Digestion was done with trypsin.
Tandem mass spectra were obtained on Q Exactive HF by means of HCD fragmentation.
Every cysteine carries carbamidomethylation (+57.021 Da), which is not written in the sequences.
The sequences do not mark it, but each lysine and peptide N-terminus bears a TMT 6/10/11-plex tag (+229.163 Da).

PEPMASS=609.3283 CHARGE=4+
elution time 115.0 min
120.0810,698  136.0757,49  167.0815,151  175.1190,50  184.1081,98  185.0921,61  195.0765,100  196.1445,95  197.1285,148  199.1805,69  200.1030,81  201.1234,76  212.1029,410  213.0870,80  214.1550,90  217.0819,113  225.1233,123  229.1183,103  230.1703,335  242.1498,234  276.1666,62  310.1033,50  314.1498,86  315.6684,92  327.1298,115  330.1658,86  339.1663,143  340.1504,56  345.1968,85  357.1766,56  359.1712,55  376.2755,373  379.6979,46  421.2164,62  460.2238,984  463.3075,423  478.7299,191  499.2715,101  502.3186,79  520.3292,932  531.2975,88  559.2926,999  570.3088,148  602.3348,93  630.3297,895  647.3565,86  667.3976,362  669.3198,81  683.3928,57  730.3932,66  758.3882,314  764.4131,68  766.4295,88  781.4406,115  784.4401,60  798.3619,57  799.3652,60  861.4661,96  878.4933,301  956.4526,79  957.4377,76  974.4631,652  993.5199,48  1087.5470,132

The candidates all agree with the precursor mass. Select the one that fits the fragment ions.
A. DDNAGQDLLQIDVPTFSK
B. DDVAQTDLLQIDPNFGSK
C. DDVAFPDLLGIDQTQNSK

The peptide is DDVAQTDLLQIDPNFGSK (B). Matches among the b and y ions: 4 for A, 14 for B and 6 for C.

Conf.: very high
Peak assignments:
ion	m/z
y1	376.28
y2	463.31
y3	520.33
y4	667.40
y5	781.44
y6	878.49
y7	993.52
b1	345.20
b2	460.22
b3	559.29
b4	630.33
b5	758.39
b7	974.46
b8	1087.55
y3-H2O	502.32
y5-NH3	764.41
y6-NH3	861.47
b7-H2O	956.45
b7-NH3	957.44
a3	531.30
a4	602.33
a5	730.39
internal-PN-CO	184.11
internal-DP-CO	185.09
internal-AQ	200.10
internal-DL-CO	201.12
internal-PN	212.10
internal-DP	213.09
internal-LQ-CO	214.16
internal-TD	217.08
internal-DL	229.12
internal-LQ	242.15
internal-DPN	327.13
internal-TDL	330.17
internal-QID	357.18
internal-PNF	359.17
immonium F	120.08
whole tag	230.17